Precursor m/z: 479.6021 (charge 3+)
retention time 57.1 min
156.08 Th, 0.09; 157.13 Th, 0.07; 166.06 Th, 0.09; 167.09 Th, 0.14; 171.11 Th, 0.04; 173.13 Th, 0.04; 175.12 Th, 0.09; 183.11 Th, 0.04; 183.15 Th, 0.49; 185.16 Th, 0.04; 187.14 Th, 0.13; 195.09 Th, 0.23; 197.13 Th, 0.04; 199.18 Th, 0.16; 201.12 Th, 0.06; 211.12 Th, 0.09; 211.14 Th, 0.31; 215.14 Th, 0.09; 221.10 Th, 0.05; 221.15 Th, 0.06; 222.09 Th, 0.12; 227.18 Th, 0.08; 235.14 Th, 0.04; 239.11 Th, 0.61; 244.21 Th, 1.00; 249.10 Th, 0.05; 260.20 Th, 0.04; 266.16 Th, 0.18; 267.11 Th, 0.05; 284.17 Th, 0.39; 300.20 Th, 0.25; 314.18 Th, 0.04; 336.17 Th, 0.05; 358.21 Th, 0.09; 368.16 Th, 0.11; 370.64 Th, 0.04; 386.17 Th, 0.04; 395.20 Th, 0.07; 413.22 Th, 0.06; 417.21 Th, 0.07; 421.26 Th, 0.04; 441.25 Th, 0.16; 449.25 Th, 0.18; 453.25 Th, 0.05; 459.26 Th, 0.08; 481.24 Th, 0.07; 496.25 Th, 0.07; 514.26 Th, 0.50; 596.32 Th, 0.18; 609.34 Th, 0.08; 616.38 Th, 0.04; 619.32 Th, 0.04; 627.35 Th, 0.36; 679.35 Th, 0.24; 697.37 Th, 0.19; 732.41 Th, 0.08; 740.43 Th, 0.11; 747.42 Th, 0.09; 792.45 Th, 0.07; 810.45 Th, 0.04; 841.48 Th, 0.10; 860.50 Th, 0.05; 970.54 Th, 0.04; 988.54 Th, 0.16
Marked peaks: 284.17 = y2 +HK; 413.22 = y3 +E; 514.26 = y4 +T; 627.35 = y5 +I; 314.18 = y5++; 740.43 = y6 +L; 841.48 = y7 +T; 988.54 = y8 +F; 239.11 = b2 +TH; 336.17 = b3 +P; 449.25 = b4 +I; 596.32 = b5 +F; 697.37 = b6 +T; 810.45 = b7 +L; 266.16 = y2-H2O; 395.20 = y3-H2O; 496.25 = y4-H2O; 609.34 = y5-H2O; 970.54 = y8-H2O; 221.10 = b2-H2O; 679.35 = b6-H2O; 792.45 = b7-H2O; 211.12 = a2; 421.26 = a4; 183.15 = internal-PI-CO; 187.14 = internal-TL-CO; 197.13 = internal-TL-H2O; 199.18 = internal-LI-CO; 211.14 = internal-PI; 215.14 = internal-TL; 227.18 = internal-LI; 249.10 = internal-EH-H2O; 267.11 = internal-EH; 358.21 = internal-PIF; 368.16 = internal-TEH; 459.26 = internal-PIFT; 481.24 = internal-ITEH
Peptide: THPIFTLITEHK
P(correct): 0.99
Lower-ranked matches: none
Molecular formula: C67H105N17O18
Mass error: +1.5 ppm
Explained intensity: 65%
Backbone bonds with an ion: 9 of 11
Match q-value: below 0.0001
Organism: Entamoeba histolytica
Neutral mass: 1435.784 Da
Order taken from the database: T1-H2, H11-K12

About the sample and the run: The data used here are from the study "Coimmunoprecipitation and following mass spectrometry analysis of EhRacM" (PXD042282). Species: Entamoeba histolytica HM-1:IMSS. Sample details: strain: HM-1:IMSS; material: trophozoites; genotype: empty vector (pEhEx-HA mock); treatment: DSP crosslinking; medium: BIS medium; extract: anti-HA co-immunoprecipitation eluate. The protein sample was treated with trypsin for digestion. Mass spectrometer: Orbitrap Fusion Lumos.